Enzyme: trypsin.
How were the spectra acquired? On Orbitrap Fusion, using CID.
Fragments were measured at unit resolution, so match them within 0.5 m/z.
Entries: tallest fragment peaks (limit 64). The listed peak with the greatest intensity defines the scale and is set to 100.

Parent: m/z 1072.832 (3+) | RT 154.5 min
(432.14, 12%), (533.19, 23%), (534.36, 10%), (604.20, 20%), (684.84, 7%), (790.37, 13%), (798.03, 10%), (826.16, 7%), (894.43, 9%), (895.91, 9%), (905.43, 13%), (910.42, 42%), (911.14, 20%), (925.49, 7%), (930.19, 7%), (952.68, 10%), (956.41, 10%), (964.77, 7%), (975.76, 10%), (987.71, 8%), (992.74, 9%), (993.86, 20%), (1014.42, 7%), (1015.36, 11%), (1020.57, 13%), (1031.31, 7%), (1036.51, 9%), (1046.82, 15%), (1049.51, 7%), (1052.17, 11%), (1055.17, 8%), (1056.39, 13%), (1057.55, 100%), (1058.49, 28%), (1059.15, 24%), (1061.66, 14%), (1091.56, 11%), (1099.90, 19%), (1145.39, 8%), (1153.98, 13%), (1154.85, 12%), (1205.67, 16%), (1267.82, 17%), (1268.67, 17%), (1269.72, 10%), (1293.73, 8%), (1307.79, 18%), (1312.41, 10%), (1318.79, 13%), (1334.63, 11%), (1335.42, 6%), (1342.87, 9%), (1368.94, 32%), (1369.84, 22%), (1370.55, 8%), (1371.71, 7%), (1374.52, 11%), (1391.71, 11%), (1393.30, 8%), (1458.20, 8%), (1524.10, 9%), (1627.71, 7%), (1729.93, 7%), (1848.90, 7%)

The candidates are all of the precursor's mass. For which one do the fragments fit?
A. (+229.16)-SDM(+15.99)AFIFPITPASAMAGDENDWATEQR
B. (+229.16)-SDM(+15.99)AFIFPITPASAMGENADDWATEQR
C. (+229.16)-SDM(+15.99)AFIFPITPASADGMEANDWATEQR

B, that is, (+229.16)-SDM(+15.99)AFIFPITPASAMGENADDWATEQR. Matched b and y ions stand at 15 for A, 19 for B and 14 for C.

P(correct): 99%
Peaks accounted for: {"1057.55": "b7", "910.42": "b6", "1368.94": "b10", "1058.49": "b7 iso1", "533.19": "y4", "1369.84": "b10 iso1", "604.20": "y5", "1267.82": "b9", "1205.67": "y10", "790.37": "y6", "1020.57": "y8", "1153.98": "y21++", "905.43": "y7", "432.14": "y3 or b2", "1374.52": "y12-NH3", "1391.71": "y12", "1334.63": "y11", "1091.56": "y9", "534.36": "y4 iso1", "975.76": "y18++", "1342.87": "b23++", "1393.30": "y25++ or b24++", "684.84": "b10++", "1848.90": "y17"}